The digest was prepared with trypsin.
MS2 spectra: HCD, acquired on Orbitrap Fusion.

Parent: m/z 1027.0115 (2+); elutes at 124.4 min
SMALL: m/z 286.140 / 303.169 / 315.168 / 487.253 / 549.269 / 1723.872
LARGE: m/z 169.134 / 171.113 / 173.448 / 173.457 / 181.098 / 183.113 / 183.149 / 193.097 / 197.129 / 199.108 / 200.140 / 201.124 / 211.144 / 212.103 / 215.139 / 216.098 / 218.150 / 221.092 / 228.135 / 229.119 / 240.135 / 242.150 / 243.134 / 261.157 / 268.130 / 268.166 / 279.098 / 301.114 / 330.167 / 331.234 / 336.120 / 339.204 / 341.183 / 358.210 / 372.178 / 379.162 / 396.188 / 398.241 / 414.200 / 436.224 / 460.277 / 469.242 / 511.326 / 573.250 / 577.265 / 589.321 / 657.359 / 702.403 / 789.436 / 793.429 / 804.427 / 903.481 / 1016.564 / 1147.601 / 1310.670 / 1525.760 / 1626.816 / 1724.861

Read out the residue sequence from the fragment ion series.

The precursor at m/z 1027.0115, charge 2+, has a neutral mass of 2052.008 Da.

y ladder, read from the C-terminal end, beginning with water plus a proton (19.018):
y2 218.150: +199.132 = possibly A + K
y3 331.234: +113.084 = L/I
y4 460.277: +129.043 = E
y5 589.321: +129.044 = E
y6 702.403: +113.082 = L/I
y7 789.436: +87.033 = S
y8 903.481: +114.045 = N
y9 1016.564: +113.083 = L/I
y10 1147.601: +131.037 = M
y11 1310.670: +163.069 = Y
y13 1525.760: +215.090 = possibly N + T, or Q + S
y14 1626.816: +101.056 = T
y15 1723.872: +97.056 = P
Subtracting the last y ion from MH+: 329.14 = an open gap

b fragments, read from the N-terminus, starting with one proton (1.007):
b2 229.119: +228.112 = possibly D + L/I, or E + V, or M + P
b3 330.167: +101.048 = T

From these steps alone: (228.112 Da)TPT(215.090 Da)YMLNSLEEL(199.132 Da). Each L may be isoleucine.

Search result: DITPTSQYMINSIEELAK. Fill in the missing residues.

228.112 = DI (calculated 228.111)
215.090 = SQ (calculated 215.091)
199.132 = AK (calculated 199.132)
The whole peptide comes to 2052.009 Da, against 2052.008 measured.

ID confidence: confident, 99%
Ions assigned:
201.12	a2
229.12	b2
903.48	y8
1147.60	y10
1016.56	y9
1310.67	y11
589.32	y5
414.20	internal PTSQ
268.13	internal PTS-18
330.17	b3
218.15	y2
331.23	y3
789.44	y7
460.28	y4
200.14	y2-18
1724.86	y15 13C
1626.82	y14
577.27	internal PTSQY
372.18	internal IEE
1525.76	y13
379.16	internal SQY
702.40	y6
315.17	internal INS
1723.87	y15
286.14	internal PTS